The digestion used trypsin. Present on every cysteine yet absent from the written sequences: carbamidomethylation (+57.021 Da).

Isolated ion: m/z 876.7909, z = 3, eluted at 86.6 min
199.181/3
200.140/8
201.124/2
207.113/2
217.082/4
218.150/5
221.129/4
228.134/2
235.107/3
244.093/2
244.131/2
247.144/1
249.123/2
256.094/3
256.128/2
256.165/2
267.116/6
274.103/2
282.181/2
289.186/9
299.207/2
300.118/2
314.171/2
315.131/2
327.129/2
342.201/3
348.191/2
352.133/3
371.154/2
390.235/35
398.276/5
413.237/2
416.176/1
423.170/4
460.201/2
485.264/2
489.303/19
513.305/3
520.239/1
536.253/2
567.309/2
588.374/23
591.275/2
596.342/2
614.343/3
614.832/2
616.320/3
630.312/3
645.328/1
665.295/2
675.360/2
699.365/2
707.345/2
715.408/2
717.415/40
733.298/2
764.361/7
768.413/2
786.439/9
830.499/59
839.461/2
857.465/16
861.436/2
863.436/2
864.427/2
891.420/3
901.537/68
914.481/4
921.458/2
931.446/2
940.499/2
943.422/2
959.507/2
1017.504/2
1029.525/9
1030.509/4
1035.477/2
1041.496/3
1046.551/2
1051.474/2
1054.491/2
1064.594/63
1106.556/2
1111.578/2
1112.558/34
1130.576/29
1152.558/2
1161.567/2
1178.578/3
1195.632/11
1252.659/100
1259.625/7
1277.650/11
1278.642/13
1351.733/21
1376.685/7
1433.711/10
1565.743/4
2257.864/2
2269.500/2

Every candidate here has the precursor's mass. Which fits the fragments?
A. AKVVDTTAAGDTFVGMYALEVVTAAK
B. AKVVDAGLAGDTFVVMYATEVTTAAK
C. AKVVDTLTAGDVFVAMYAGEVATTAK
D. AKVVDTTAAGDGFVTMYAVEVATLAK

Answer A: AKVVDTTAAGDTFVGMYALEVVTAAK. How many b and y ions match? 27 for A, 8 for B, 6 for C and 17 for D.

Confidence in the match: 0.99
Fragment annotation:
- b2, 200.140
- y2-NH3, 201.124
- internal YA-CO, 207.113
- internal DT, 217.082
- y2, 218.150
- internal TF-CO, 221.129
- internal YA, 235.107
- internal AGD, 244.093
- internal TAA, 244.131
- internal FV, 247.144
- internal TF, 249.123
- internal GDT-H2O, 256.094
- internal GDT, 274.103
- b3-NH3, 282.181
- y3, 289.186
- b3, 299.207
- internal VVD, 314.171
- internal AAGD, 315.131
- internal LEV, 342.201
- internal TFV, 348.191
- internal GMY, 352.133
- y4, 390.235
- b4, 398.276
- internal ALEV, 413.237
- internal GMYA, 423.170
- y5, 489.303
- b5, 513.305
- y6, 588.374
- b6-H2O, 596.342
- b6, 614.343
- b13-H2O^2, 630.312
- b7, 715.408
- y7, 717.415
- b8-H2O, 768.413
- b8, 786.439
- y8, 830.499
- b9-H2O, 839.461
- b9, 857.465
- b17^2, 864.427
- b18-NH3^2, 891.420
- y9, 901.537
- b10, 914.481
- b11, 1029.525
- y10, 1064.594
- b22-NH3^2, 1111.578
- b12-H2O, 1112.558
- b12, 1130.576
- b23-H2O^2, 1161.567
- y11, 1195.632
- y12, 1252.659
- b13-H2O, 1259.625
- b13, 1277.650
- b13 M+1, 1278.642
- y13, 1351.733
- b14, 1376.685
- b15, 1433.711